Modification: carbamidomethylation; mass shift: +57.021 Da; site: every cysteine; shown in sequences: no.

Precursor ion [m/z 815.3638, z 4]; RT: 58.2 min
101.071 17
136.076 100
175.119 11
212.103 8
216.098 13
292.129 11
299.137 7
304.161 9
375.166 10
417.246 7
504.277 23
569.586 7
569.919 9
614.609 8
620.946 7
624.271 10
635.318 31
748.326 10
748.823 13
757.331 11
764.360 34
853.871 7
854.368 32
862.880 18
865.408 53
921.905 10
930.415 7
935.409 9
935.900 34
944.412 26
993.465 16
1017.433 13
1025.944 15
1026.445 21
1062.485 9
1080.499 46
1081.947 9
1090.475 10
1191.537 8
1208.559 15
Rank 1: QAQQQQHYGSHGYPNYYQSQTEMSLER 99%
Modified residues: none; Formula: C139H200N42O48S; Matched intensity: 88%; Bonds covered: 13 of 26; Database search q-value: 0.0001; Precursor neutral mass: 3257.426 Da; Order taken from the database: Q1-Y13, P14-N15
Peak labels: 136.076 (Imm-Y) | 865.408 (y7) | 1080.499 (y9) | 764.360 (y6) | 935.900 (b16-17^2) | 854.368 (b15-17^2) | 635.318 (y5) | 944.412 (b16^2) | 504.277 (y4) | 1026.445 (b17^2 isotope) | 862.880 (b15^2) | 101.071 (a1) | 993.465 (y8) | 1208.559 (y10) | 1025.944 (b17^2) | 748.823 (b13-17^2) | 1017.433 (b17-17^2) | 216.098 (internal-QS) | 292.129 (internal-YQ) | 175.119 (y1) | 757.331 (b13^2) | 375.166 (internal-YPN) | 748.326 (b13-18^2) | 935.409 (b16-18^2) | 304.161 (y2) | 1062.485 (y9-18) | 1191.537 (y10-17) | 212.103 (internal-PN) | 853.871 (b15-18^2) | 417.246 (y3)

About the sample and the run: Sampled organism(s): Arabidopsis thaliana. The sample: strain: Columbia-0; genotype: wild type. Proteins were cut into peptides with trypsin. Recorded with HCD fragmentation (instrument: Q Exactive HF).